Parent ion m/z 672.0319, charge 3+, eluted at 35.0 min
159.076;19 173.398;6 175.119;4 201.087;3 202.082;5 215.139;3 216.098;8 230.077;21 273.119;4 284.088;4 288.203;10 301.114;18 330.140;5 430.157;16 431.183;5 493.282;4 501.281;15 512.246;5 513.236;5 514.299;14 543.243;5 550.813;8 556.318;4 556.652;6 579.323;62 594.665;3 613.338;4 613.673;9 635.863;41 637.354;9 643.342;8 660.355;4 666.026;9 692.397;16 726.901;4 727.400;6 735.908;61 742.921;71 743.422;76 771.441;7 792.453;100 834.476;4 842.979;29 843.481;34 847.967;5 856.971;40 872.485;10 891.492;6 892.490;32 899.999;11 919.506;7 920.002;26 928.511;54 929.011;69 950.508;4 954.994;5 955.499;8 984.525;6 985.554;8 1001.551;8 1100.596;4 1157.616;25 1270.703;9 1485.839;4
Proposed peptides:
1. SAGNTVTLIGN(deam)LTKEPELR (near certain)
Modifications: deamidation on N11 | Formula: C86H148N24O31 | Calculated mass: 2013.0742 Da | Error: -0.2 ppm | Bond coverage: 15 of 18 | Protein match: Single-stranded DNA-binding protein (ssb, A0A0D8FW67) | Protein positions: 2-20 | Taxon: Ferrimicrobium acidiphilum | Precursor neutral mass: 2013.074 Da
Marked peaks:
ion	m/z
y(1)	175.119
y(2)	288.203
y(4)	514.299
y(5)	643.342
y(6)	771.441
y(7)	872.485
y(9)	1100.596
y(10)	1157.616
y(11)	1270.703
y(12)^2	692.397
y(13)^2	742.921
y(14)^2	792.453
y(15)^2	842.979
y(16)^2	899.999
y(17)^2	928.511
b(2)	159.076
b(3)	216.098
b(4)	330.140
y(16)-17^2	891.492
y(17)-18^2	919.506
y(17)-17^2	920.002
b(6)-18	512.246
b(6)-17	513.236
precursor-18^3	666.026
internal-TL	215.139
internal-GNT	273.119
y(13)^2 isotope	743.422
y(15)^2 isotope	843.481
y(17)^2 isotope	929.011

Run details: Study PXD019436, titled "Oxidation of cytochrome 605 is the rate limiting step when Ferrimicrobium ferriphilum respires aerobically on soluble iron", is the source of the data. The material is from Ferrimicrobium acidiphilum DSM 19497. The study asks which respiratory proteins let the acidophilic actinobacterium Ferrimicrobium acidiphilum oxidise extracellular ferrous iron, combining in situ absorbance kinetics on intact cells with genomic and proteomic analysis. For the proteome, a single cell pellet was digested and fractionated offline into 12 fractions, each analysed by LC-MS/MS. Digestion enzyme: trypsin. Acquisition: HCD on Orbitrap Fusion.